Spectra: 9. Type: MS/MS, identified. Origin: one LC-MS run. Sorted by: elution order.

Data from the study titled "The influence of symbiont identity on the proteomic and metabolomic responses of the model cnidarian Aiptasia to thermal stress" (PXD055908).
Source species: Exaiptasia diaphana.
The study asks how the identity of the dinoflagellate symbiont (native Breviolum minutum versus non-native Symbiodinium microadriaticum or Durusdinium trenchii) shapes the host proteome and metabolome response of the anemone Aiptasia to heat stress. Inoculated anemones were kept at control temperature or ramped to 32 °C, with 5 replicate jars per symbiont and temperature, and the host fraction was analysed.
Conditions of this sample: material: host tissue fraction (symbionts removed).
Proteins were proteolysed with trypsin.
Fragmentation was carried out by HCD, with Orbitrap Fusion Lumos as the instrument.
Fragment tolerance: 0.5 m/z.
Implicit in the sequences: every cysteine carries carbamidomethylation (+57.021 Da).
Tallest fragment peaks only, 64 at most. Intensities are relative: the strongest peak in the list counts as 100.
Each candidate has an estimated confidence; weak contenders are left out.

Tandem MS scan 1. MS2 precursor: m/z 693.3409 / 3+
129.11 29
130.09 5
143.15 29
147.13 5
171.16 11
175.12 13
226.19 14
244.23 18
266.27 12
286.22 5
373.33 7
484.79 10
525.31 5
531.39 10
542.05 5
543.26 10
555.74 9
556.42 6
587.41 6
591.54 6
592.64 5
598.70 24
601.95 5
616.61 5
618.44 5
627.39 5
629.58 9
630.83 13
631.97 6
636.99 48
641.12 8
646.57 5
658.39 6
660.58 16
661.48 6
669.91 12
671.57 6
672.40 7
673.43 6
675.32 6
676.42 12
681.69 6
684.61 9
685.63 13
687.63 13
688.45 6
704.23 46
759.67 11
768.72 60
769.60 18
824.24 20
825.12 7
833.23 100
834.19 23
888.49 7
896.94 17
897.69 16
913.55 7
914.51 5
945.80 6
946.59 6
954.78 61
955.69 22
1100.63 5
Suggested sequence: AVDKEESSSSQGQVDSLRR
Confidence: 99%
Precursor error: -1.3 ppm
Peak identities: 143.15 a2, 171.16 b2, 175.12 y1, 266.27 y4²⁺, 286.22 b3, 373.33 y6²⁺, 525.31 b5-H2O, 531.39 y4, 543.26 b5, 555.74 y15³⁺, 636.99 y17³⁺, 658.39 b13-H2O²⁺, 660.58 y12²⁺, 669.91 y18³⁺, 672.40 b6, 687.63 p-H2O³⁺, 704.23 y13²⁺, 768.72 y14²⁺, 833.23 y15²⁺, 896.94 y16²⁺, 913.55 y8-NH3, 914.51 y8-NH3+i, 954.78 y17²⁺

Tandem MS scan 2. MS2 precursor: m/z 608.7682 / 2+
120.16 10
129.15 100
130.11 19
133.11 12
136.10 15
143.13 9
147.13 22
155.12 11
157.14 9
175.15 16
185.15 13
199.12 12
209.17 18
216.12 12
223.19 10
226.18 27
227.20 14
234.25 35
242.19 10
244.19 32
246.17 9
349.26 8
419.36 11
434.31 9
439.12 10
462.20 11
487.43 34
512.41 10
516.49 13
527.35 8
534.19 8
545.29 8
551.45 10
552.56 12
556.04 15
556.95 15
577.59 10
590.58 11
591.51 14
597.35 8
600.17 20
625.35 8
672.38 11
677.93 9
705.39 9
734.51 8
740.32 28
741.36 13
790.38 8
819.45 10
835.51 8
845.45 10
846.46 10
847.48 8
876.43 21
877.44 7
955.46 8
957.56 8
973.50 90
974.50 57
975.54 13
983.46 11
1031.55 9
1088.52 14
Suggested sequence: KDPGFCYDSK
Confidence: 99%
Precursor error: -1.0 ppm
Peak identities: 120.16 imm. F, 129.15 y1-H2O, 136.10 imm. Y, 147.13 y1, 216.12 a2 or y2-H2O, 226.18 b2-H2O, 234.25 y2, 244.19 b2, 349.26 y3, 487.43 y8²⁺, 512.41 y4, 527.35 b5-H2O, 545.29 b5, 672.38 y5, 705.39 b6, 819.45 y6, 876.43 y7, 877.44 y7+i, 955.46 y8-H2O or a8, 973.50 y8, 974.50 y8+i, 983.46 b8, 1088.52 y9

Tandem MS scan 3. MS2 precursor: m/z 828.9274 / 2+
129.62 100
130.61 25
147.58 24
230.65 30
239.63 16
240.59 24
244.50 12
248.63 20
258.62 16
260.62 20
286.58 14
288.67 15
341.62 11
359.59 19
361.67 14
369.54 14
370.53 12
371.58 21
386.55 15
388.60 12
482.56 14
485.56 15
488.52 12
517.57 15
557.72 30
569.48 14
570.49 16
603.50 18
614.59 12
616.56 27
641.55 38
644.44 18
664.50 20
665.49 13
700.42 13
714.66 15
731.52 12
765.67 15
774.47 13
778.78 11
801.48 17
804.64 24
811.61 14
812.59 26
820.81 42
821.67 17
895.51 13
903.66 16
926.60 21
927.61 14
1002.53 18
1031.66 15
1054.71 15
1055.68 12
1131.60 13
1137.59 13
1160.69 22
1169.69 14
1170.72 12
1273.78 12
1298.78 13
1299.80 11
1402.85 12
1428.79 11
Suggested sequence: TKEEDKVYFEQLK
Confidence: 99%
Precursor error: -0.2 ppm
Peak identities: 147.58 y1, 230.65 b2, 260.62 y2, 341.62 b3-H2O, 359.59 b3, 371.58 y3-NH3, 388.60 y3, 488.52 b4, 517.57 y4, 603.50 b5, 664.50 y5, 714.66 b6-NH3 or y11²⁺, 731.52 b6, 778.78 y12²⁺, 926.60 y7, 927.61 y7+i, 1054.71 y8, 1055.68 y8+i, 1298.78 y10, 1299.80 y10+i

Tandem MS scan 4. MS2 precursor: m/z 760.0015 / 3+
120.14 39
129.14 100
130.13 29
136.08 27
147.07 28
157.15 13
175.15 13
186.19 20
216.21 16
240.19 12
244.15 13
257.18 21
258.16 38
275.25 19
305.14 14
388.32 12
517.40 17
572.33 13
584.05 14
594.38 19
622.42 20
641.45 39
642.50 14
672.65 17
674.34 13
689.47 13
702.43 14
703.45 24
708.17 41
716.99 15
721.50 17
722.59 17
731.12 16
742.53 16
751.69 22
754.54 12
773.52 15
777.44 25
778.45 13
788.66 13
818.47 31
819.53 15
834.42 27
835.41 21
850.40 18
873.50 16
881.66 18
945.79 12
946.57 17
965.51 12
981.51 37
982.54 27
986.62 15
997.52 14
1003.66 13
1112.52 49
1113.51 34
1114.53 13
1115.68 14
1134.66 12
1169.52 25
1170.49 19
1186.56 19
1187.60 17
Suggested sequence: FDEGRNDYDGKYDADEIQK
Confidence: 99%
Precursor error: +0.2 ppm
Peak identities: 120.14 imm. F, 129.14 y1-H2O, 136.08 imm. Y, 147.07 y1, 275.25 y2, 388.32 y3, 517.40 y4, 584.05 y10²⁺, 641.45 y11²⁺, 703.45 y6, 731.12 b12²⁺, 788.66 b13²⁺, 818.47 y7, 819.53 y7+i, 834.42 b7, 881.66 b15²⁺, 981.51 y8, 982.54 y8+i, 997.52 b8, 1112.52 b9, 1113.51 b9+i, 1169.52 b10, 1170.49 b10+i

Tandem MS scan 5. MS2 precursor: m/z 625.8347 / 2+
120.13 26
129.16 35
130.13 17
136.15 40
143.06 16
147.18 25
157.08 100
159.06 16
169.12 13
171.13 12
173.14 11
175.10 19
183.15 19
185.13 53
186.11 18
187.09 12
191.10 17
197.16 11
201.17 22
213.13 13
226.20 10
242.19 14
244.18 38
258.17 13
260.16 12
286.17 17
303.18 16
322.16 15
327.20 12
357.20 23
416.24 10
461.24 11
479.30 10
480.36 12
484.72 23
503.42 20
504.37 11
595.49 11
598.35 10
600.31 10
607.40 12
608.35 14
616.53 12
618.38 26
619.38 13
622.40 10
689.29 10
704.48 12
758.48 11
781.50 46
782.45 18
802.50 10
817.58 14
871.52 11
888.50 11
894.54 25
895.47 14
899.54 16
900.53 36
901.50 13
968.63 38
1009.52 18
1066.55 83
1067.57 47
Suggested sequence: ALGDLYDSLGVK
Confidence: 99%
Precursor error: -0.5 ppm
Peak identities: 129.16 y1-H2O, 136.15 imm. Y, 147.18 y1, 157.08 a2, 185.13 b2, 242.19 b3, 286.17 y3-NH3, 303.18 y3, 357.20 b4, 416.24 y4, 503.42 y5, 618.38 y6, 619.38 y6+i, 781.50 y7, 782.45 y7+i, 894.54 y8, 895.47 y8+i, 1009.52 y9, 1066.55 y10, 1067.57 y10+i

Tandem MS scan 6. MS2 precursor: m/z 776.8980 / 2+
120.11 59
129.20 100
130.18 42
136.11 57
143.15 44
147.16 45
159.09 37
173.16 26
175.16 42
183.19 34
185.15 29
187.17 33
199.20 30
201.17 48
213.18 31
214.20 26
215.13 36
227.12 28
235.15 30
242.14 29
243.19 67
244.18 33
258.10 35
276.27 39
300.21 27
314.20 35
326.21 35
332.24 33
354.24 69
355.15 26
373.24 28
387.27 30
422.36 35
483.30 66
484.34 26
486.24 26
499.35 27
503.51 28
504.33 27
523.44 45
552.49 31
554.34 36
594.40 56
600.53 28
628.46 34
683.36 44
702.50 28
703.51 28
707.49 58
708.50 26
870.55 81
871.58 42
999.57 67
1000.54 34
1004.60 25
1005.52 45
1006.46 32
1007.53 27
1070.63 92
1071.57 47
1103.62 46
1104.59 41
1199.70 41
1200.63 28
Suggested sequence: [-17.0265]-QELEAEYLATFKK
Confidence: 99%
Precursor error: -0.4 ppm
Peak identities: 120.11 imm. F, 129.20 y1-H2O, 136.11 imm. Y, 147.16 y1, 213.18 a2, 326.21 a3, 354.24 b3, 422.36 y3, 483.30 b4, 484.34 b4+i, 523.44 y4, 554.34 b5, 594.40 y5, 600.53 y10²⁺, 683.36 b6, 707.49 y6, 708.50 y6+i, 870.55 y7, 871.58 y7+i, 999.57 y8, 1000.54 y8+i, 1070.63 y9, 1071.57 y9+i, 1199.70 y10, 1200.63 y10+i

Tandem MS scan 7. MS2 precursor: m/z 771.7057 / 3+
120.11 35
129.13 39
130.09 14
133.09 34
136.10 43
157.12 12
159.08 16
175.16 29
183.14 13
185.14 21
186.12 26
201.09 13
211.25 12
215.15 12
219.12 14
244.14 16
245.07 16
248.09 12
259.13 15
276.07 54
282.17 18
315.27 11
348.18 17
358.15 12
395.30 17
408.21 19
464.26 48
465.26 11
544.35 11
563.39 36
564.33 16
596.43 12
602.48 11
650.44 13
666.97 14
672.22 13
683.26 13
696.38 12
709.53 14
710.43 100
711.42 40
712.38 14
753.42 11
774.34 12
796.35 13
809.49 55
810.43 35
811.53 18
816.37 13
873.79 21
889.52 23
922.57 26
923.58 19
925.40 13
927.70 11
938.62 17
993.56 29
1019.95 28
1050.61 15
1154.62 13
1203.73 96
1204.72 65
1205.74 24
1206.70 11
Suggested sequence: DCYEDLEGKPLAIVFVSSDR
Confidence: 99%
Precursor error: -1.8 ppm
Peak identities: 120.11 imm. F, 136.10 imm. Y, 157.12 y1-H2O, 175.16 y1, 248.09 a2, 276.07 b2, 282.17 y5²⁺, 464.26 y4, 465.26 y4+i, 563.39 y5, 564.33 y5+i, 602.48 y11²⁺, 683.26 b5, 696.38 b12²⁺, 710.43 y6, 711.42 y6+i, 796.35 b6, 809.49 y7, 810.43 y7+i, 873.79 y16²⁺, 922.57 y8, 923.58 y8+i, 925.40 b7, 993.56 y9, 1203.73 y11, 1204.72 y11+i

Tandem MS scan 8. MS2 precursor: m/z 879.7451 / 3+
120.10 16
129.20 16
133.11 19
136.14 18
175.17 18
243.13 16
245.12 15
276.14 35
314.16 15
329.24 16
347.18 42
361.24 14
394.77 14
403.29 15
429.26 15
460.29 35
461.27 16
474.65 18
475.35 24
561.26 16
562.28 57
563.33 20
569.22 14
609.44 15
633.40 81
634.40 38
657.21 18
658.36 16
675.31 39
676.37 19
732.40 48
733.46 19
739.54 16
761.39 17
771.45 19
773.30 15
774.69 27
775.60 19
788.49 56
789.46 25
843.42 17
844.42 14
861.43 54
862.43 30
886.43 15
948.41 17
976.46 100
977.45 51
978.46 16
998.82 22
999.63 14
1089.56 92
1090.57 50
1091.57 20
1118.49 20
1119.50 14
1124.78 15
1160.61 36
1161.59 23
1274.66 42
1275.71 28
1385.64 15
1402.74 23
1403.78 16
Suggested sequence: M[+15.9949]QAITNICSTVQNALDEVASNGER
Confidence: 99%
Precursor error: -1.3 ppm
Peak identities: 120.10 a1, 175.17 y1, 276.14 b2, 347.18 b3, 361.24 y3, 394.77 b7²⁺, 460.29 b4, 475.35 y4, 561.26 b5, 562.28 y5, 563.33 y5+i, 633.40 y6, 634.40 y6+i, 675.31 b6, 676.37 b6+i, 732.40 y7, 733.46 y7+i, 739.54 b13²⁺, 771.45 b7-NH3, 788.49 b7, 789.46 b7+i, 843.42 y8-H2O, 861.43 y8, 862.43 y8+i, 948.41 b8, 976.46 y9, 977.45 y9+i, 1089.56 y10, 1090.57 y10+i, 1118.49 b10-H2O, 1160.61 y11, 1161.59 y11+i, 1274.66 y12, 1275.71 y12+i, 1385.64 y13-NH3, 1402.74 y13, 1403.78 y13+i

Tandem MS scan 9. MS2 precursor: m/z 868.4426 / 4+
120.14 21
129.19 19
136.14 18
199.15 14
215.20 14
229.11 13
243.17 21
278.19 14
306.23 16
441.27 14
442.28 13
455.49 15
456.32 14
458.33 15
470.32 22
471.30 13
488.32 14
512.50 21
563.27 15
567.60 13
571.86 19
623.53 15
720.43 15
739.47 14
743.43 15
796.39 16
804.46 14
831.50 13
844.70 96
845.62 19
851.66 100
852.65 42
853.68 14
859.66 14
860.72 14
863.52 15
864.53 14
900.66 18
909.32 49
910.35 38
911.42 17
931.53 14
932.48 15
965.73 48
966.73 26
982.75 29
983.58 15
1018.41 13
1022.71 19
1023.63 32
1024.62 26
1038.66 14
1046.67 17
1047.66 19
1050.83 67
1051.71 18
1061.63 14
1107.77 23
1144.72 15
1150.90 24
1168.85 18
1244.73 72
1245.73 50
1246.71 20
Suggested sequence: NNKLPIDDLIELEFDPSCLPSETSPVFKPR
Confidence: 90%
Precursor error: -0.8 ppm
Peak identities: 120.14 imm. F, 229.11 b2, 470.32 b4, 512.50 b9²⁺, 743.43 y6, 851.66 y15²⁺, 909.32 y16²⁺, 931.53 y8, 982.75 y17²⁺, 1023.63 b9, 1024.62 b9+i, 1244.73 y11, 1245.73 y11+i